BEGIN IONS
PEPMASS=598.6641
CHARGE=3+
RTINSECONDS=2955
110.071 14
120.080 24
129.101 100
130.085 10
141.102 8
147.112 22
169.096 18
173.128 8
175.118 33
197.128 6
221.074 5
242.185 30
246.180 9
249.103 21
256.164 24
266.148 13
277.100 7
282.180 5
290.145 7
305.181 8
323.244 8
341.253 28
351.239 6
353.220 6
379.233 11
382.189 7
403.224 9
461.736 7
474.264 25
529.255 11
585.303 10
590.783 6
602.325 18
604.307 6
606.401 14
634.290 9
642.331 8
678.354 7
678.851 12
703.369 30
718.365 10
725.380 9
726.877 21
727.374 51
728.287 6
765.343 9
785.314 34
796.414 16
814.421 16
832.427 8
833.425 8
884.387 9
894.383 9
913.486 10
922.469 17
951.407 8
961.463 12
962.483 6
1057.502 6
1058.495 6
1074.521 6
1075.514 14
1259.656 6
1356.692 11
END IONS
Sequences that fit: not identified

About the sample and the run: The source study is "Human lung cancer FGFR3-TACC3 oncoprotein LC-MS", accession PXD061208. Taxon: Homo sapiens. Sample details: strain: A549; material: cell lysate immunoprecipitate; extract: anti-FLAG immunoprecipitation. Digestion: trypsin. Fragmentation by HCD; spectra measured on Orbitrap Exploris 480.